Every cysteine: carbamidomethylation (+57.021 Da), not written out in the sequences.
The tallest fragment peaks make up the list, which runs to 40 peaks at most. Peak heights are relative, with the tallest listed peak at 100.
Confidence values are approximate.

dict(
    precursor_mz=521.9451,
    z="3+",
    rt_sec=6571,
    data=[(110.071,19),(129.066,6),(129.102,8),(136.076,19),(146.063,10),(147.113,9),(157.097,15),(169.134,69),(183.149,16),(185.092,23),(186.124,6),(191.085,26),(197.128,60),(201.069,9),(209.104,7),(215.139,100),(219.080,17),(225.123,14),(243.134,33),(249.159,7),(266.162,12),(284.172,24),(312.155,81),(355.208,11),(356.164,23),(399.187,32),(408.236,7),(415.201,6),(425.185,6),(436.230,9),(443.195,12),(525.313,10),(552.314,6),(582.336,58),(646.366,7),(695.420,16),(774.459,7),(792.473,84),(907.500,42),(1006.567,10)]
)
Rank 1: ELMSPVDPLGGLAHK - 0.99
Modified residues: none | Molecular formula: C69H114N18O21S | Calculated mass: 1562.8127 Da | Error: +0.5 ppm | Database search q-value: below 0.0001 | From protein: Uncharacterized protein (LtaPh_2719700, A0A640KKQ5) | Organism: Leishmania tarentolae | Order not fixed by the main ion series: E1-L2, M3-S4, G11-L12
Identified fragments:
* 147.11 = y1
* 284.17 = y2
* 355.21 = y3
* 525.31 = y5
* 582.34 = y6
* 695.42 = y7
* 792.47 = y8
* 907.50 = y9
* 1006.57 = y10
* 552.31 = y11²⁺
* 243.13 = b2
* 129.10 = y1-H2O
* 266.16 = y2-H2O
* 225.12 = b2-H2O
* 356.16 = b3-H2O
* 443.20 = b4-H2O
* 215.14 = a2
* 157.10 = int SP-CO
* 169.13 = int PV-CO
* 185.09 = int SP
* 191.09 = int MS-CO
* 197.13 = int PV
* 201.07 = int MS-H2O
* 209.10 = int AH
* 219.08 = int MS
* 312.16 = int PVD
* 399.19 = int SPVD
* 415.20 = int MSPV
* 110.07 = immonium H

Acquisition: Species listed for the study: Leishmania tarentolae and Trypanosoma cruzi cruzi. Protease used: trypsin. How were the spectra acquired? On Q Exactive, using HCD.